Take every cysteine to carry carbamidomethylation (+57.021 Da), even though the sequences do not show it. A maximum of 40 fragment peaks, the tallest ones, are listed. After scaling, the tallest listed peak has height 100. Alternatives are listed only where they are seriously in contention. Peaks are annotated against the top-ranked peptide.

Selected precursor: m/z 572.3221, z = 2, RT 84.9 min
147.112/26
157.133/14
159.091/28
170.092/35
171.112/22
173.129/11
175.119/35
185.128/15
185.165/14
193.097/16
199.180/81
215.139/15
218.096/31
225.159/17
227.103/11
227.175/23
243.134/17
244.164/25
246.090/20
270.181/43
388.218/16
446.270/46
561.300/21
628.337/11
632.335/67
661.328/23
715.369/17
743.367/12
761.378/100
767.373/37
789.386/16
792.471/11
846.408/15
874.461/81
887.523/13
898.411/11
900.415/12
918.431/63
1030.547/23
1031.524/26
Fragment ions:
- y7, 761.378
- y8, 874.461
- y6, 632.335
- y4, 446.270
- b3, 270.181
- y1, 175.119
- y10, 1030.547
- b2, 171.112
- y5, 561.300
- int. LE, 243.134
- int. LE-CO, 215.139
- int. AI, 185.128
- int. AI-CO, 157.133
- y7-H2O, 743.367
Candidate sequences:
1. LGVLEADSAIR: 99%
Modifications: none | Theoretical neutral mass: 1142.6295 Da | Precursor mass error: +0.1 ppm | Cleavages seen: 8 of 10 | Source protein: UPF0696 protein C11orf68 (C11orf68, Q9H3H3) | Order not shown by the fragments: S8-I10

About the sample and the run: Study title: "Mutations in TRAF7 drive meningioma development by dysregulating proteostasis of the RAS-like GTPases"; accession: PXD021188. Sample species: Homo sapiens. Sample conditions: material: primary meningeal cells; extract: tryptic digest, total proteome. Digestion of the proteins employed trypsin. Instrument | Q Exactive HF.